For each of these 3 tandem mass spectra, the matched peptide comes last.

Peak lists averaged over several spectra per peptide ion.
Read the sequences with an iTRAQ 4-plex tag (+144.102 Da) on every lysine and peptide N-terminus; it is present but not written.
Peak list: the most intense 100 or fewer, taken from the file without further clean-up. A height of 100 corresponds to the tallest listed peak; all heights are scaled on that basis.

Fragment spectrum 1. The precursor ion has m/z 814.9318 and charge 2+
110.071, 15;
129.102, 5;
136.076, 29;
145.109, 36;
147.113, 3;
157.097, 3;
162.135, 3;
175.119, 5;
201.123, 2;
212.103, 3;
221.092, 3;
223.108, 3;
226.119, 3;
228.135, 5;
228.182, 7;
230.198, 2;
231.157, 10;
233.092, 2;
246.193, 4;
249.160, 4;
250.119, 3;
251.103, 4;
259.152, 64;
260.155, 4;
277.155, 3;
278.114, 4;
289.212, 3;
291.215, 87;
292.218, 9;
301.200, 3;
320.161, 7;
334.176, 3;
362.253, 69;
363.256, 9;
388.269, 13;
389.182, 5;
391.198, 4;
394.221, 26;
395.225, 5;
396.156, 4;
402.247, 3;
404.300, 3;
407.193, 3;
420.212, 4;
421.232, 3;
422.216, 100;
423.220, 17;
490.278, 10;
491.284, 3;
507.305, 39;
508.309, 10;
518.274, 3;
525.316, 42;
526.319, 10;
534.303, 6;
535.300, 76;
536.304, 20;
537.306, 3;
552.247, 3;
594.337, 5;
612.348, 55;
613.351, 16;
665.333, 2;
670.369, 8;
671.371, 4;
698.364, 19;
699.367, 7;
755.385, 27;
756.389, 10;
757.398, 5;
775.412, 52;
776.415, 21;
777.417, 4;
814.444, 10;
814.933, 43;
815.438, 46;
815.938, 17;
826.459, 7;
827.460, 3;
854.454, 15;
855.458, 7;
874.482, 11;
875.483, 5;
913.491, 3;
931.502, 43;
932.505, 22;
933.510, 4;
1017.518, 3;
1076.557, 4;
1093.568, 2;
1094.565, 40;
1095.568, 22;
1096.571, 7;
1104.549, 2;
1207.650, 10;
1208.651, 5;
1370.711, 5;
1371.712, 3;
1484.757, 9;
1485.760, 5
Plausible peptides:
#1 NYIYGVYSYAK (0.99)
Formula: C73[13C]6H113N15[15N]2O20; Monoisotopic mass: 1627.8490 Da; Explained intensity: 89%
Identified fragments: 129.102 internal GV-CO; 136.076 Y immonium; 145.109 whole tag; 157.097 internal GV; 221.092 internal YG; 223.108 internal YS-CO; 231.157 a1; 233.092 internal YS-H2O; 249.160 internal YI-CO; 251.103 internal YS; 259.152 b1; 260.155 b1 13C; 277.155 internal YI; 291.215 y1; 292.218 y1 13C; 320.161 internal YGV; 334.176 internal IYG; 362.253 y2; 363.256 y2 13C; 394.221 a2; 395.225 a2 13C; 407.193 internal GVYS; 422.216 b2; 423.220 b2 13C; 507.305 a3; 508.309 a3 13C; 518.274 b3-NH3; 525.316 y3; 526.319 y3 13C; 535.300 b3; 536.304 b3 13C; 537.306 b3 13C2; 594.337 y4-H2O; 612.348 y4; 613.351 y4 13C; 670.369 a4; 671.371 a4 13C; 698.364 b4; 699.367 b4 13C; 755.385 b5; 756.389 b5 13C; 757.398 b5 13C2; 775.412 y5; 776.415 y5 13C; 777.417 y5 13C2; 814.933 precursor 2+; 815.438 precursor 2+ 13C; 815.938 precursor 2+ 13C2; 826.459 a6; 827.460 a6 13C; 854.454 b6; 855.458 b6 13C; 874.482 y6; 875.483 y6 13C; 913.491 y7-H2O; 931.502 y7; 932.505 y7 13C; 933.510 y7 13C2; 1017.518 b7; 1076.557 y8-H2O; 1094.565 y8; 1095.568 y8 13C; 1096.571 y8 13C2; 1104.549 b8; 1207.650 y9; 1208.651 y9 13C; 1370.711 y10; 1371.712 y10 13C

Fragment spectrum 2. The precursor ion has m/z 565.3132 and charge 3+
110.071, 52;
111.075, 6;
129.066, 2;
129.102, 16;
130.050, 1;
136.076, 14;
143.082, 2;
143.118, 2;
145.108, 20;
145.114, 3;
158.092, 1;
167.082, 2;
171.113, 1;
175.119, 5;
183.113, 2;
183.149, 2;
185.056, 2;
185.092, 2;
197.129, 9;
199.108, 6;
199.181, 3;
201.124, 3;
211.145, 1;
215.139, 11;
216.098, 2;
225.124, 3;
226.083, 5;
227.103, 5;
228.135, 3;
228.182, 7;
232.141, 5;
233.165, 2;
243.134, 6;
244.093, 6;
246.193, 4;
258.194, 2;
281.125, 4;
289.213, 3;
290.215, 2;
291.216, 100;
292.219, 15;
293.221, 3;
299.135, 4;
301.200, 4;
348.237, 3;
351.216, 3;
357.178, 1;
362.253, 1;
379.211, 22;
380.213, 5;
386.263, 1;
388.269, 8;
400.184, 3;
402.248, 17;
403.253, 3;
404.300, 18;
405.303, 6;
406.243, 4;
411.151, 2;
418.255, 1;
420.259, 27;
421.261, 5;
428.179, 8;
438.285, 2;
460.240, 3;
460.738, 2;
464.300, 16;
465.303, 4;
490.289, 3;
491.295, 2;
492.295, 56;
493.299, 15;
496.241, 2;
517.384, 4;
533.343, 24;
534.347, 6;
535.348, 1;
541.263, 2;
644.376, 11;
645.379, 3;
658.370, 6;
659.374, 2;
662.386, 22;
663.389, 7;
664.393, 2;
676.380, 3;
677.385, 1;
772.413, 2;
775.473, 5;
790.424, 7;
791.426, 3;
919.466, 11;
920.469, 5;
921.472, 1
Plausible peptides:
#1 SFLPSNEIELEK (0.99)
Formula: C71[13C]6H124N16[15N]2O24; Monoisotopic mass: 1692.9178 Da; Explained intensity: 68%
Identified fragments: 145.108 whole tag; 167.082 internal PS-H2O; 183.149 internal LP-CO; 185.092 internal PS; 211.145 internal LP; 215.139 internal EI-CO; 216.098 internal NE-CO; 225.124 internal EI-H2O; 226.083 internal NE-H2O; 232.141 b1; 243.134 internal EI; 244.093 internal NE; 281.125 internal PSN-H2O; 291.216 y1; 292.219 y1 13C; 293.221 y1 13C2; 299.135 internal PSN; 351.216 a2; 357.178 internal NEI; 379.211 b2; 380.213 b2 13C; 402.248 y2-H2O; 403.253 y2-H2O 13C; 420.259 y2; 421.261 y2 13C; 428.179 internal PSNE; 464.300 a3; 465.303 a3 13C; 492.295 b3; 493.299 b3 13C; 533.343 y3; 534.347 y3 13C; 535.348 y3 13C2; 541.263 internal PSNEI; 644.376 y4-H2O; 645.379 y4-H2O 13C; 658.370 y10 2+; 662.386 y4; 663.389 y4 13C; 664.393 y4 13C2; 676.380 b5; 677.385 b5 13C; 772.413 b6-H2O; 775.473 y5; 790.424 b6; 791.426 b6 13C; 919.466 b7; 920.469 b7 13C; 921.472 b7 13C2

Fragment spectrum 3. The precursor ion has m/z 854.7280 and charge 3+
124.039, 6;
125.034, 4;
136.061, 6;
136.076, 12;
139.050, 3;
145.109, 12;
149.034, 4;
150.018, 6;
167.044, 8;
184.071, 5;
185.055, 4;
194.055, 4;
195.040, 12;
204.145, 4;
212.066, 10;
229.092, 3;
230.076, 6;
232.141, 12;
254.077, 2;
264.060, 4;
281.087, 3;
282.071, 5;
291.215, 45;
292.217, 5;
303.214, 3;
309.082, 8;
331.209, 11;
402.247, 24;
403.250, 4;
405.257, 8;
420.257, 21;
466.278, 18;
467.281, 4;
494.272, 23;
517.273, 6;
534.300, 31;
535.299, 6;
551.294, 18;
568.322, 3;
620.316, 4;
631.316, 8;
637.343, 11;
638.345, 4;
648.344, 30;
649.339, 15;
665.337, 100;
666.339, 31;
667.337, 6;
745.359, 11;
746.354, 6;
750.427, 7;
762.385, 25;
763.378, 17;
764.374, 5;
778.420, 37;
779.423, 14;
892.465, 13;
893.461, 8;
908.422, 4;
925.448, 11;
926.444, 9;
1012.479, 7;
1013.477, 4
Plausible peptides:
#1 SVYGNINNNSNDNSYNNNEK (0.99)
Formula: C99[13C]6H160N32[15N]2O41; Monoisotopic mass: 2561.1622 Da; Explained intensity: 86%
Identified fragments: 136.076 Y immonium; 145.109 whole tag; 204.145 a1; 229.092 internal NN; 230.076 internal ND; 232.141 b1; 291.215 y1; 292.217 y1 13C; 303.214 a2; 331.209 b2; 402.247 y2-H2O; 403.250 y2-H2O 13C; 420.257 y2; 466.278 a3; 467.281 a3 13C; 494.272 b3; 517.273 y3-NH3; 534.300 y3; 535.299 y3 13C; 551.294 b4; 631.316 y4-NH3; 637.343 a5; 638.345 a5 13C; 648.344 y4; 649.339 y4 13C; 665.337 b5; 666.339 b5 13C; 667.337 b5 13C2; 745.359 y5-NH3; 746.354 y5-NH3 13C; 750.427 a6; 762.385 y5; 763.378 y5 13C; 764.374 y5 13C2; 778.420 b6; 779.423 b6 13C; 892.465 b7; 893.461 b7 13C; 908.422 y6-NH3; 925.448 y6; 926.444 y6 13C; 1012.479 y7; 1013.477 y7 13C

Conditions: Source organism: Plasmodium falciparum. MS/MS fragmentation: HCD.